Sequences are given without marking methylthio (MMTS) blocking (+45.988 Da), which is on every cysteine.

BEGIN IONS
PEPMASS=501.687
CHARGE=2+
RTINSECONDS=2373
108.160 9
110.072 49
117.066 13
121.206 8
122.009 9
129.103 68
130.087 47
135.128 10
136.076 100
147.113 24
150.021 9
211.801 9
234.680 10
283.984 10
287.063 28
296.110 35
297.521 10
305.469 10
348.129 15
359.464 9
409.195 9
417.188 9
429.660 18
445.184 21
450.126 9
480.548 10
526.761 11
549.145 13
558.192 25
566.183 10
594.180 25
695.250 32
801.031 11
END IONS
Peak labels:
mz,ion
147.113,y1 +K
296.110,y2 +C
409.195,y3 +I
558.192,y4 +C
695.250,y5 +H
348.129,y5^2
429.660,y6^2 +Y
445.184,b4
594.180,b5 +C
129.103,y1-18
130.087,y1-17
117.066,a2
417.188,a4
566.183,a5
287.063,HC internal
450.126,YHC internal
549.145,HCIC internal
110.072,Imm-H
136.076,Imm-Y
First choice: GSYHCICK [99%]
Modifications: only the fixed ones
Calculated monoisotopic mass: 1001.3591 Da
Intensity explained: 81%
Bond coverage: 6 of 7

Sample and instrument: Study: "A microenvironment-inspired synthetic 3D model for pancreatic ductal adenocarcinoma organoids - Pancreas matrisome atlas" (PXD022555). Organism of origin: Mus musculus. Conditions of this sample: strain: C57BL/6; material: pancreas; health: normal; extract: extracellular matrix proteins. Proteins were subjected to digestion with trypsin. The data come from Q Exactive HF-X.